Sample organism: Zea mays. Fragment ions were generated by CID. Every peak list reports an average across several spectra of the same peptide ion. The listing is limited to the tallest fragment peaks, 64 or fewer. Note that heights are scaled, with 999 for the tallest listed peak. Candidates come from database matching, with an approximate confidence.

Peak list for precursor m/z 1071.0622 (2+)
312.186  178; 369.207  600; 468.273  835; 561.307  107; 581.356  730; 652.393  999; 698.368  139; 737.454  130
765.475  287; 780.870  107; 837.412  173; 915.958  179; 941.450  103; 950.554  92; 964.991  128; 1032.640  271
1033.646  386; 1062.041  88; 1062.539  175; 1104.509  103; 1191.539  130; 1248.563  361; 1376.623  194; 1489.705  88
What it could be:
1) [Acetyl]-AVVGVLALQGSYNEHMAALR | near certain
Modifications: acetylation on the N-terminus; Elemental formula: C94H153N27O28S; Theoretical neutral mass: 2140.1099 Da; Cleavages seen: 13 of 19
Fragment ions:
* 312.186 = b3+
* 369.207 = b4+
* 468.273 = b5+
* 561.307 = y5+
* 581.356 = b6+
* 652.393 = b7+
* 698.368 = y6+
* 765.475 = b8+
* 780.870 = y14++
* 837.412 = y15++
* 941.450 = y8+
* 950.554 = b10+
* 964.991 = y18++
* 1062.041 = p-H2O++
* 1062.539 = p-NH3++
* 1104.509 = y9+
* 1191.539 = y10+
* 1248.563 = y11+
* 1376.623 = y12+
* 1489.705 = y13+